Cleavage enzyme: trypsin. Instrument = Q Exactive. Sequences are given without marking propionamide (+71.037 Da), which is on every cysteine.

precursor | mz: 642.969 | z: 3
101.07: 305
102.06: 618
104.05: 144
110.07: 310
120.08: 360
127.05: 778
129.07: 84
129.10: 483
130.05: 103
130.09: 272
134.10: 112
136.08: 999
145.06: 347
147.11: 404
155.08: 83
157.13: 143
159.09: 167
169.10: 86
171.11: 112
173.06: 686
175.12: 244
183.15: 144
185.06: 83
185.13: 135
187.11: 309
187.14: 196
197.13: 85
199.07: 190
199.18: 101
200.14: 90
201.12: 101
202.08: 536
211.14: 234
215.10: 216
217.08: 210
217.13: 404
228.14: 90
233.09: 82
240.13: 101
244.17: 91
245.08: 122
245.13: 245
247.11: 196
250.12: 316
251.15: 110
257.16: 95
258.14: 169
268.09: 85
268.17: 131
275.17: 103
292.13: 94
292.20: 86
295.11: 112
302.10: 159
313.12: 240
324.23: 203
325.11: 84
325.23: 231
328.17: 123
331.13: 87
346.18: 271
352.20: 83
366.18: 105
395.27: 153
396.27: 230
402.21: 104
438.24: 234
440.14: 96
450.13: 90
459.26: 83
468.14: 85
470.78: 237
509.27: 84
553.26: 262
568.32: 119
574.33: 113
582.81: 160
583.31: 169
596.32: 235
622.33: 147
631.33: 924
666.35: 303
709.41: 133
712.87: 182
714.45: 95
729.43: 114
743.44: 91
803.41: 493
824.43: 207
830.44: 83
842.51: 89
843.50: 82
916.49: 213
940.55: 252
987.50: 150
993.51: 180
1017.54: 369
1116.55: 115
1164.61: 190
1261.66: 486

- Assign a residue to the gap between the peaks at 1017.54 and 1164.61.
  With a residue mass of 147.07, phenylalanine (F) matches the gap of 147.07.

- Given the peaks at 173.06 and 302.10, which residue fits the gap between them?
  That is a gap of 129.04, so it matches glutamate (E) (residue mass 129.04).

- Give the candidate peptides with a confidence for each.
  GDESNYPFTLHIDYQK
Match confidence: near certain

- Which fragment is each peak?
  - 101.07: immonium Q
- 102.06: immonium E
- 110.07: immonium H
- 120.08: immonium F
- 129.10: y1-H2O
- 130.09: y1-NH3
- 136.08: immonium Y
- 145.06: a2
- 147.11: y1
- 173.06: b2
- 257.16: y2-H2O
- 258.14: y2-NH3
- 275.17: y2
- 302.10: b3
- 313.12: int. ESN-H2O
- 328.17: int. PFT-H2O
- 331.13: int. ESN
- 346.18: int. PFT
- 352.20: int. TLH
- 366.18: int. HID
- 402.21: y6^2
- 438.24: y3
- 459.26: int. PFTL
- 509.27: y8^2
- 553.26: y4
- 582.81: y9^2
- 583.31: y9^2 isotope
- 596.32: int. PFTLH
- 622.33: y10-H2O^2
- 631.33: y10^2
- 666.35: y5
- 709.41: int. PFTLHI
- 712.87: y11^2
- 803.41: y6
- 916.49: y7
- 1017.54: y8
- 1164.61: y9
- 1261.66: y10

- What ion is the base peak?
  m/z 136.08, ion immonium Y, the immonium ion of tyrosine.